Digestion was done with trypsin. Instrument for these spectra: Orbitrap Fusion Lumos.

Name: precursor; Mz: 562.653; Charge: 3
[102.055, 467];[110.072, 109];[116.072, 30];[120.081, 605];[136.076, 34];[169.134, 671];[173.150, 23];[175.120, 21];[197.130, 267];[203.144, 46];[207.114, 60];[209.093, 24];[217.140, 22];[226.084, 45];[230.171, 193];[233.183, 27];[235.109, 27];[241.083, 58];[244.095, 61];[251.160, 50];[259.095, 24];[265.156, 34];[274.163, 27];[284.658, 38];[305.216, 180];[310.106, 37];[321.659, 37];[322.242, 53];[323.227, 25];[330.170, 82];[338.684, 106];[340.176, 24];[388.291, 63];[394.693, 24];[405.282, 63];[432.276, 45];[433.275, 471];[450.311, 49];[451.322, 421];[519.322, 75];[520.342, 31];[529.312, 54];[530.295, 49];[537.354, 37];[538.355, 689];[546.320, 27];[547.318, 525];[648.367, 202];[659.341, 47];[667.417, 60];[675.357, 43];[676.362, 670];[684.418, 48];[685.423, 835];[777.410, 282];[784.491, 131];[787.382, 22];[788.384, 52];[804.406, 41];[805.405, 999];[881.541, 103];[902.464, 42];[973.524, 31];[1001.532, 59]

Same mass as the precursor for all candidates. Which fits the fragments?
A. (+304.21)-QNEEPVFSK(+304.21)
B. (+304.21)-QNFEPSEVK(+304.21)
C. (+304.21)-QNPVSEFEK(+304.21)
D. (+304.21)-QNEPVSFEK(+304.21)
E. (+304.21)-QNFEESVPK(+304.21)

(A)

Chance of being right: 0.99
What each peak is:
102.055: immonium E
120.081: immonium F
169.134: internal-PV-28
197.130: internal-PV
207.114: internal-FS-28
226.084: internal-NE-18
235.109: internal-FS
241.083: internal-EE-18
244.095: internal-NE
259.095: internal-EE
305.216: intact tag
405.282: a(1)
432.276: y(5)-18^2
433.275: b(1)
451.322: y(1)
519.322: a(2)
520.342: y(2)-18
529.312: b(2)-18
530.295: b(2)-17
538.355: y(2)
547.318: b(2)
648.367: a(3)
659.341: b(3)-17
667.417: y(3)-18
676.362: b(3)
685.423: y(3)
777.410: a(4)
784.491: y(4)
788.384: b(4)-17
805.405: b(4)
881.541: y(5)
902.464: b(5)
1001.532: b(6)